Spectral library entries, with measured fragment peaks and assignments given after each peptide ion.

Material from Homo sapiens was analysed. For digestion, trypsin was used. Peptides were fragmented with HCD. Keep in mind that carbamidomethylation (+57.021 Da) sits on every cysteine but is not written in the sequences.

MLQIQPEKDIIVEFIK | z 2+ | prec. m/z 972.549
* 136.075 -> 0.06
* 147.113 -> 0.14 (y1)
* 197.128 -> 0.06
* 214.155 -> 0.08 (int(LQ-28))
* 217.137 -> 0.24 (a2)
* 225.122 -> 0.07
* 229.118 -> 0.06 (int(DI))
* 242.149 -> 0.22 (int(LQ))
* 245.131 -> 0.19 (b2)
* 260.197 -> 0.12 (y2)
* 352.197 -> 0.06
* 353.179 -> 0.07
* 370.207 -> 0.10 (int(QIQ))
* 373.189 -> 1.00 (b3)
* 407.264 -> 0.18 (y3)
* 436.292 -> 0.06
* 458.279 -> 0.08 (a4)
* 486.275 -> 0.25 (b4)
* 487.272 -> 0.06
* 501.247 -> 0.07
* 503.304 -> 0.07
* 536.307 -> 0.16 (y4)
* 583.310 -> 0.07 (int(PEKDI))
* 597.305 -> 0.05 (b5-17)
* 614.332 -> 0.17 (b5)
* 635.376 -> 0.14 (y5)
* 655.361 -> 0.06 (b11(2+))
* 664.401 -> 0.11
* 666.386 -> 0.06
* 696.390 -> 0.14 (b12-17(2+))
* 705.398 -> 0.06
* 720.902 -> 0.10 (y12-18(2+))
* 721.401 -> 0.16 (y12-17(2+))
* 748.465 -> 0.06 (y6)
* 769.422 -> 0.05 (b13(2+))
* 769.922 -> 0.06 (b13(2+) isotope)
* 786.459 -> 0.08 (y13(2+))
* 795.458 -> 0.15
* 841.967 -> 0.21 (y14-17(2+))
* 850.486 -> 0.09 (y14(2+))
* 861.543 -> 0.07 (y7)
* 907.522 -> 0.06
* 924.501 -> 0.16
* 966.515 -> 0.06
* 966.847 -> 0.07
* 976.572 -> 0.08 (y8)
* 1071.573 -> 0.11
* 1083.546 -> 0.06 (b9)
* 1104.664 -> 0.06 (y9)
* 1174.151 -> 0.07
* 1184.651 -> 0.12
* 1196.637 -> 0.13 (b10)
* 1247.627 -> 0.06
* 1309.723 -> 0.12 (b11)
* 1312.736 -> 0.05 (y11-18)
* 1330.761 -> 0.93 (y11)
* 1440.810 -> 0.06 (y12-18)
* 1441.797 -> 0.19 (y12-17)
* 1443.812 -> 0.07
* 1458.824 -> 0.13 (y12)
* 1537.810 -> 0.07 (b13)
* 1571.897 -> 0.08 (y13)
* 1572.901 -> 0.09 (y13 isotope)
* 1682.927 -> 0.06 (y14-17)
Estimated confidence: 0.99

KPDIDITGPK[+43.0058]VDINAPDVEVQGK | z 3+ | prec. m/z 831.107
* 175.119 -> 0.05
* 201.124 -> 0.16 (int(DI-28))
* 204.135 -> 0.11 (y2)
* 213.086 -> 0.14 (int(PD))
* 215.102 -> 0.04 (int(VD))
* 226.155 -> 0.11 (b2)
* 228.134 -> 0.11 (int(IN))
* 229.117 -> 0.17 (int(DI))
* 280.165 -> 0.09
* 298.177 -> 0.09
* 312.155 -> 0.07 (int(PDV))
* 314.181 -> 0.04 (y3-18)
* 315.166 -> 0.08 (y3-17)
* 326.175 -> 0.05
* 332.193 -> 0.18 (y3)
* 341.217 -> 0.08
* 414.194 -> 0.07
* 431.262 -> 0.15 (y4)
* 436.229 -> 0.23 (y8(2+))
* 441.199 -> 0.22 (int(PDID))
* 454.266 -> 0.09 (b4)
* 466.235 -> 0.04
* 486.289 -> 0.09
* 526.297 -> 0.06
* 540.272 -> 0.14
* 555.297 -> 0.04
* 560.300 -> 0.10 (y5)
* 569.294 -> 0.08 (b5)
* 627.786 -> 0.10
* 640.344 -> 0.04
* 653.337 -> 0.08 (b12-17(2+))
* 659.379 -> 0.15 (y6)
* 660.370 -> 0.09
* 661.849 -> 0.12 (b12(2+))
* 682.378 -> 0.18 (b6)
* 716.677 -> 0.11
* 739.380 -> 0.08
* 774.395 -> 0.08 (y7)
* 783.426 -> 0.23 (b7)
* 789.432 -> 0.16
* 802.424 -> 0.08 (b15-17(2+))
* 802.921 -> 0.12 (b15-17(2+) isotope)
* 810.448 -> 0.09
* 810.943 -> 0.14 (b15(2+))
* 816.773 -> 0.04
* 817.103 -> 0.16
* 840.442 -> 0.21 (b8)
* 871.451 -> 1.00 (y8)
* 942.489 -> 0.31 (y9)
* 954.527 -> 0.25
* 1039.509 -> 0.10 (y10-17)
* 1056.530 -> 0.51 (y10)
* 1065.582 -> 0.08
* 1091.572 -> 0.11 (b10-17)
* 1108.596 -> 0.11 (b10)
* 1152.590 -> 0.05 (y11-17)
* 1169.602 -> 0.08 (y11)
* 1254.560 -> 0.30
* 1280.710 -> 0.06
* 1284.639 -> 0.19 (y12)
* 1287.619 -> 0.07
* 1291.700 -> 0.09
* 1305.661 -> 0.13 (b12-17)
* 1383.708 -> 0.08 (y13)
Estimated confidence: 0.99

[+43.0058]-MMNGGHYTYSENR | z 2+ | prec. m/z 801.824
* 207.077 -> 0.03
* 235.093 -> 0.04
* 246.091 -> 0.03 (int(MN))
* 263.086 -> 0.03
* 272.135 -> 0.03 (y2-17)
* 289.161 -> 0.22 (y2)
* 294.195 -> 0.04
* 306.093 -> 0.05 (b2)
* 338.118 -> 0.07
* 365.232 -> 0.08
* 377.131 -> 0.03
* 418.204 -> 0.06 (y3)
* 437.185 -> 0.04
* 464.300 -> 0.03
* 477.158 -> 0.05 (b4)
* 505.235 -> 0.18 (y4)
* 526.231 -> 0.03 (y8-18(2+))
* 535.238 -> 0.17 (y8(2+))
* 563.747 -> 0.06 (y9(2+))
* 592.259 -> 0.17 (y10(2+))
* 595.338 -> 0.04
* 600.234 -> 0.05
* 628.231 -> 0.06
* 632.255 -> 0.07
* 640.767 -> 0.08 (y11-17(2+))
* 643.242 -> 0.06 (a6)
* 649.280 -> 0.27 (y11(2+))
* 654.210 -> 0.04 (b6-17)
* 668.298 -> 0.20 (y5)
* 671.237 -> 0.15 (b6)
* 705.792 -> 0.04 (y12-18(2+))
* 706.288 -> 0.11 (y12-17(2+))
* 714.800 -> 0.42 (y12(2+))
* 720.284 -> 0.10
* 743.840 -> 0.03
* 749.439 -> 0.04
* 758.403 -> 0.84
* 762.801 -> 0.05
* 763.296 -> 0.05
* 769.345 -> 0.47 (y6)
* 771.313 -> 0.09
* 771.809 -> 0.24
* 779.361 -> 0.05
* 779.866 -> 0.07
* 780.319 -> 1.00
* 783.399 -> 0.03
* 784.387 -> 0.43
* 784.796 -> 0.10
* 788.442 -> 0.03
* 791.295 -> 0.04
* 792.816 -> 0.10 (precursor-18(2+))
* 793.310 -> 0.46 (precursor-17(2+))
* 834.299 -> 0.08 (b7)
* 835.288 -> 0.03
* 891.998 -> 0.03
* 932.407 -> 0.56 (y7)
* 935.351 -> 0.04 (b8)
* 1069.465 -> 0.17 (y8)
* 1126.488 -> 0.13 (y9)
* 1135.565 -> 0.06
* 1183.511 -> 0.22 (y10)
* 1280.540 -> 0.03
* 1297.552 -> 0.20 (y11)
* 1428.584 -> 0.04 (y12)
Estimated confidence: 0.99

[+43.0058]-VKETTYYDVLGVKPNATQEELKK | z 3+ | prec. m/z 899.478
* 200.103 -> 0.08
* 226.155 -> 0.13 (int(KP))
* 228.171 -> 0.24 (int(VK))
* 237.123 -> 0.08
* 254.149 -> 0.42 (b2-17)
* 271.176 -> 0.63 (b2)
* 275.207 -> 0.14 (y2)
* 284.124 -> 0.13
* 357.212 -> 0.14
* 364.149 -> 0.14
* 383.191 -> 0.20 (b6(2+))
* 388.290 -> 0.08 (y3)
* 392.145 -> 0.35
* 400.219 -> 0.20 (b3)
* 442.159 -> 0.08 (int(YYD))
* 461.166 -> 0.08
* 477.198 -> 0.10
* 544.202 -> 0.39
* 562.211 -> 0.17
* 579.312 -> 0.13 (y10(2+))
* 643.357 -> 0.14 (y11(2+))
* 661.284 -> 0.21
* 721.406 -> 0.16 (y13(2+))
* 777.946 -> 0.18 (y14(2+))
* 827.483 -> 0.18 (y15(2+))
* 852.119 -> 0.08 (y22(3+))
* 855.473 -> 0.08
* 866.451 -> 0.09
* 879.796 -> 0.08
* 884.991 -> 0.18 (y16(2+))
* 885.141 -> 0.24
* 885.478 -> 0.65
* 893.800 -> 0.08 (precursor-17(3+))
* 894.458 -> 0.09
* 904.411 -> 0.07
* 952.424 -> 0.18
* 966.526 -> 0.48 (y17(2+))
* 992.449 -> 0.09
* 1000.958 -> 0.84
* 1011.500 -> 0.11
* 1043.478 -> 0.08 (b8)
* 1048.060 -> 0.44 (y18(2+))
* 1098.581 -> 0.46 (y19(2+))
* 1139.595 -> 0.10 (y10-18)
* 1140.600 -> 0.17 (y10-17)
* 1141.572 -> 0.09
* 1149.105 -> 0.68 (y20(2+))
* 1157.615 -> 0.92 (y10)
* 1196.106 -> 0.10
* 1200.627 -> 0.12
* 1204.616 -> 0.26 (y21-18(2+))
* 1213.631 -> 1.00 (y21(2+))
* 1215.603 -> 0.17
* 1235.642 -> 0.12
* 1269.641 -> 0.10
* 1285.713 -> 0.35 (y11)
* 1287.700 -> 0.10
* 1290.655 -> 0.10
* 1291.176 -> 0.14
* 1368.712 -> 0.10
* 1384.784 -> 0.08 (y12)
* 1441.801 -> 0.29 (y13)
* 1554.864 -> 0.14 (y14)
* 1555.906 -> 0.11
Estimated confidence: 0.98

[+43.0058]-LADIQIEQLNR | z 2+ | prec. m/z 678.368
* 101.071 -> 0.12 (imm. Q)
* 112.051 -> 0.63
* 112.088 -> 0.05 (imm. R-17)
* 120.081 -> 0.25
* 124.087 -> 0.12
* 129.102 -> 1.00 (a1)
* 130.086 -> 0.05
* 136.062 -> 0.29
* 136.076 -> 0.89
* 143.118 -> 0.30
* 147.113 -> 0.18
* 152.057 -> 0.82
* 157.097 -> 0.98 (b1)
* 157.133 -> 0.05
* 171.112 -> 0.16
* 173.129 -> 0.15
* 175.087 -> 0.23
* 175.119 -> 0.30 (y1)
* 179.082 -> 0.49
* 183.114 -> 0.04
* 183.149 -> 0.07
* 185.129 -> 0.14
* 197.128 -> 0.06
* 201.123 -> 0.27 (int(DI-28))
* 228.134 -> 0.23 (b2)
* 229.117 -> 0.10 (int(DI))
* 242.150 -> 0.14 (int(IQ))
* 258.145 -> 0.17
* 272.134 -> 0.11 (y2-17)
* 274.645 -> 0.11
* 276.156 -> 0.06
* 289.161 -> 0.14 (y2)
* 300.156 -> 0.46 (int(ADI))
* 312.049 -> 0.05
* 317.190 -> 0.07
* 330.059 -> 0.13
* 331.188 -> 0.06
* 343.161 -> 0.58 (b3)
* 357.176 -> 0.05 (int(DIQ))
* 375.224 -> 0.05
* 402.246 -> 0.12 (y3)
* 456.241 -> 0.13 (b4)
* 520.204 -> 0.05
* 522.292 -> 0.07
* 530.301 -> 0.23 (y4)
* 548.278 -> 0.11
* 593.329 -> 0.10
* 633.368 -> 0.05
* 650.230 -> 0.05
* 653.238 -> 0.11
* 659.348 -> 0.49 (y5)
* 661.369 -> 0.20
* 664.364 -> 0.15
* 760.429 -> 0.10
* 772.430 -> 0.45 (y6)
* 811.427 -> 0.05
* 882.464 -> 0.13
* 883.469 -> 0.21 (y7-17)
* 900.489 -> 0.56 (y7)
* 926.451 -> 0.05
* 1013.564 -> 0.18 (y8)
* 1041.493 -> 0.10
* 1128.593 -> 0.12 (y9)
* 1199.613 -> 0.14
Estimated confidence: 0.99